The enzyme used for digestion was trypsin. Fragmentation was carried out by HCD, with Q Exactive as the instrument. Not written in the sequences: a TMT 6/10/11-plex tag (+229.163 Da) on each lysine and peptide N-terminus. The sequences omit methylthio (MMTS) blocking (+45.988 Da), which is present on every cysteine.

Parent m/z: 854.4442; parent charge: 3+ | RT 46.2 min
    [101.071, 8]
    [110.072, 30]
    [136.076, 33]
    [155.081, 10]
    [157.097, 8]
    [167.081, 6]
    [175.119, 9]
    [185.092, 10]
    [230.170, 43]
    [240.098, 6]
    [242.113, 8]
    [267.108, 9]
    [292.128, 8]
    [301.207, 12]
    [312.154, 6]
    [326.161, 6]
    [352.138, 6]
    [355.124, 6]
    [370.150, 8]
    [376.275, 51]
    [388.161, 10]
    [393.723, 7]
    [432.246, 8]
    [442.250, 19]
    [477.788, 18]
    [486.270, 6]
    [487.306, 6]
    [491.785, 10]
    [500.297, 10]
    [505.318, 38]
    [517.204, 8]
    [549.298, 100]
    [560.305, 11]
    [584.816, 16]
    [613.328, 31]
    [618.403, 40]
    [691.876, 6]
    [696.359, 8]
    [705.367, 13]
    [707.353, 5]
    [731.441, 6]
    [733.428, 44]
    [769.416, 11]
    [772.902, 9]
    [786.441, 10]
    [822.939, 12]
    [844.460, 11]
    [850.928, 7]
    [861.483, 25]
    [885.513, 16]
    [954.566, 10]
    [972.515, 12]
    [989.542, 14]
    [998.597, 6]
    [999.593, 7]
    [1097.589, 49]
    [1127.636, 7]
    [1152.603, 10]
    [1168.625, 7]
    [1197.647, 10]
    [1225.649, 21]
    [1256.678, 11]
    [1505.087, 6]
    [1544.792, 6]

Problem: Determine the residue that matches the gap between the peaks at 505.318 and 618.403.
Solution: A difference of 113.085 is observed; it matches leucine or isoleucine (L/I), residue mass 113.084.

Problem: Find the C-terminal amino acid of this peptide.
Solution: Lysine (K)

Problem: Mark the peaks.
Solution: 549.298 -> b9^2, 376.275 -> y1, 1097.589 -> b9, 733.428 -> y4, 230.170 -> tag ion, 618.403 -> y3, 505.318 -> y2, 136.076 -> immonium Y, 613.328 -> b11^2, 861.483 -> y5, 1225.649 -> b11, 442.250 -> b7^2, 584.816 -> b10^2, 989.542 -> y6, 705.367 -> b13^2, 972.515 -> y6-NH3, 844.460 -> y5-NH3, 769.416 -> b6-NH3, 185.092 -> PS internal, 1197.647 -> a11, 1152.603 -> y7, 491.785 -> b8^2, 155.081 -> GP internal, 786.441 -> b6, 157.097 -> PS-CO internal, 696.359 -> b13-H2O^2, 292.128 -> YQ internal, 101.071 -> immonium Q, 242.113 -> GPS internal, 393.723 -> b6^2, 850.928 -> b15^2, 1168.625 -> b10, 312.154 -> PVD internal, 487.306 -> y2-H2O, 167.081 -> PS-H2O internal, 486.270 -> y6-H2O^2

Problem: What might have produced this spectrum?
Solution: RQASGGPVDAGPSYQQDLEK
Confidence: 0.90

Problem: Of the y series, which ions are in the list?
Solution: y1, y2, y3, y4, y5, y6 and y7.

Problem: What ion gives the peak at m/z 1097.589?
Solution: m/z 1097.589 is b9: the first 9 residues (RQASGGPVD), charge 1+.

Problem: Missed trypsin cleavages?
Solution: Missed after R1; count 1.